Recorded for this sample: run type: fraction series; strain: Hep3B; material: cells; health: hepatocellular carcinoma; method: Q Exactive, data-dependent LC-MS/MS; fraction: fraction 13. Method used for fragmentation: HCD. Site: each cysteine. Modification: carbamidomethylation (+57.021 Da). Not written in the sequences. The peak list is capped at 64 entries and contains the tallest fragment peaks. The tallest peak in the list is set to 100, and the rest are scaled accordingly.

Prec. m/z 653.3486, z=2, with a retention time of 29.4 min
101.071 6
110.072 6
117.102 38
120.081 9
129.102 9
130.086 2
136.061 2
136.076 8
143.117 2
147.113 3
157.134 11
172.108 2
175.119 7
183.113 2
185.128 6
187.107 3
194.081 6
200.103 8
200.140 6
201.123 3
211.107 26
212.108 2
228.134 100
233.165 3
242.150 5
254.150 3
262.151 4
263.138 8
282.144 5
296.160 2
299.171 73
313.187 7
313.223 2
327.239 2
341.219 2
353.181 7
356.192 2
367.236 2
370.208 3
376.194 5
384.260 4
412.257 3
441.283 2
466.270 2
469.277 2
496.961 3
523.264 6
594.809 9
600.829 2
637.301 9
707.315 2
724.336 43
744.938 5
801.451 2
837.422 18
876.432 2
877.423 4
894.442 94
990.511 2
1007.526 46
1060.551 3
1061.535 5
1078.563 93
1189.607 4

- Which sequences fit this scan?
  * VQALGLSNFNSR, probability 0.99

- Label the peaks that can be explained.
  175.119 [y1 +R] | 262.151 [y2 +S] | 376.194 [y3 +N] | 523.264 [y4 +F] | 637.301 [y5 +N] | 724.336 [y6 +S] | 837.422 [y7 +L] | 894.442 [y8 +G] | 1007.526 [y9 +L] | 1078.563 [y10 +A] | 228.134 [b2 +VQ] | 299.171 [b3 +A] | 412.257 [b4 +L] | 469.277 [b5 +G] | 707.315 [y6-NH3] | 876.432 [y8-H2O] | 877.423 [y8-NH3] | 1060.551 [y10-H2O] | 1061.535 [y10-NH3] | 594.809 [y11-H2O++] | 211.107 [b2-NH3] | 282.144 [b3-NH3] | 200.140 [a2] | 384.260 [a4] | 441.283 [a5] | 157.134 [int(AL-CO)] | 172.108 [int(QA-CO)] | 183.113 [int(LS-H2O)] | 185.128 [int(AL)] | 200.103 [int(QA)] | 201.123 [int(LS)] | 242.150 [int(ALG)] | 313.187 [int(QAL)] | 370.208 [int(QALG)] | 101.071 [immonium Q] | 120.081 [immonium F]

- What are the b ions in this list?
  b2, b3, b4 and b5.

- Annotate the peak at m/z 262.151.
  At m/z 262.151: y2, corresponding to the last 2 residues (SR), charge 1+.